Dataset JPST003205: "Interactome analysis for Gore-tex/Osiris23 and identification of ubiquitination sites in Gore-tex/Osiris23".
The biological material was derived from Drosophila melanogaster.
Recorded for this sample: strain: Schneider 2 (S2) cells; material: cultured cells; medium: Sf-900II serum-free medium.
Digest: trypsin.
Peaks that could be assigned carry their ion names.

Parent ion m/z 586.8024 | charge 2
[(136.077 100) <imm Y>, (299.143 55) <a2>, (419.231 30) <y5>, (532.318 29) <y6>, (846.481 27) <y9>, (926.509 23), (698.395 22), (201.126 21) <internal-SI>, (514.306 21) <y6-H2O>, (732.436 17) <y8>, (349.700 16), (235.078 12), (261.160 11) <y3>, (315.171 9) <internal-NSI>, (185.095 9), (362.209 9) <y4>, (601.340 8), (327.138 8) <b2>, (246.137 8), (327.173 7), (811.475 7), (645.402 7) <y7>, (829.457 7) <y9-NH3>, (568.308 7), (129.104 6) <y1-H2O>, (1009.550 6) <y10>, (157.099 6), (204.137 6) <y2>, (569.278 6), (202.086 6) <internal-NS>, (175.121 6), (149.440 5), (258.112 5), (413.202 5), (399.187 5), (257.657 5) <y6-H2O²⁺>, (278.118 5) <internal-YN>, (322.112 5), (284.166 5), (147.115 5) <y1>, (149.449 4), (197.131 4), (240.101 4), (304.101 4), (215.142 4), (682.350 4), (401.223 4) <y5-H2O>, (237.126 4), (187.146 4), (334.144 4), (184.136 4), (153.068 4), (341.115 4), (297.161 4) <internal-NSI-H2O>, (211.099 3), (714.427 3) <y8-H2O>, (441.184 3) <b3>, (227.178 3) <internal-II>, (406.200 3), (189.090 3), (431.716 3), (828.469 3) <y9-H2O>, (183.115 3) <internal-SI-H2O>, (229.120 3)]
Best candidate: YYNSIIGTGGK [0.99]
Molecular formula: C53H81N13O17
Calculated monoisotopic mass: 1171.5873 Da
Mass error: +2.5 ppm
Share of listed intensity explained: 64%
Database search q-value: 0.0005
Protein: Drosophila dodeca-satellite protein 1 (Dp1, Q9U982)
Organism: Drosophila melanogaster
Observed mass: 1171.590 Da